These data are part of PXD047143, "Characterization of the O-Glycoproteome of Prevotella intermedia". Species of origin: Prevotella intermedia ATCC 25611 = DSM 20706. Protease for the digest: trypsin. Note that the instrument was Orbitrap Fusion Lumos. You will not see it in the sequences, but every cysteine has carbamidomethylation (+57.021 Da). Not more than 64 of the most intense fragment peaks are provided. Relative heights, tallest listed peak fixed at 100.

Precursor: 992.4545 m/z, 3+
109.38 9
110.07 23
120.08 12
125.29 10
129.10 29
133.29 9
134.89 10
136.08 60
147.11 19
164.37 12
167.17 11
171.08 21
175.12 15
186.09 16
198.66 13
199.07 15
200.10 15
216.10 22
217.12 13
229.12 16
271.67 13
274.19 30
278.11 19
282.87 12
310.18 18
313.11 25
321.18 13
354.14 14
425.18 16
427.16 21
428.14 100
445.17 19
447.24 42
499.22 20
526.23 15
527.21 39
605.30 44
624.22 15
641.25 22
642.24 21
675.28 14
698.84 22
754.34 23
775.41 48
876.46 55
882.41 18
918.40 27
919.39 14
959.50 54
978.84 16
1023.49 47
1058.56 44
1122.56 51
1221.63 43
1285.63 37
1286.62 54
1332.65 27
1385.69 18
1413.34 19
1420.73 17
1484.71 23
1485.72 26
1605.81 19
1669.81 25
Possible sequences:
1. QSNDVDLYNEQGGAAQYVM[+15.9949]TGLGTHYK (prob. 0.99)
PTMs: oxidation on M19; Molecular formula: C127H191N35O46S; Matched intensity: 69%; Bond coverage: 12 of 26; Neutral mass: 2974.342 Da; Residues the ladder does not order: Q1-S2, N3-D4, V5-Q11, G12-Q16, G21-L22, G23-T24
Fragment assignments: 110.07: imm H | 129.10: y1-H2O | 136.08: imm Y | 147.11: y1 | 186.09: internal QG | 199.07: b2-NH3 | 200.10: internal AQ | 216.10: b2 | 229.12: internal DL | 278.11: internal YN | 310.18: y2 | 313.11: b3-NH3 | 427.16: b4-H2O | 428.14: b4-NH3 | 445.17: b4 | 447.24: y3 | 526.23: b5-H2O | 527.21: b5-NH3 | 605.30: y5 | 641.25: b6-H2O | 642.24: b6-NH3 | 754.34: b7-H2O | 775.41: y7 | 876.46: y8 | 959.50: y9-CH4SO | 1023.49: y9 | 1058.56: y10-CH4SO | 1122.56: y10 | 1221.63: y11-CH4SO | 1285.63: y11 | 1286.62: y11 M+1 | 1420.73: y13-CH4SO | 1605.81: y16-CH4SO | 1669.81: y16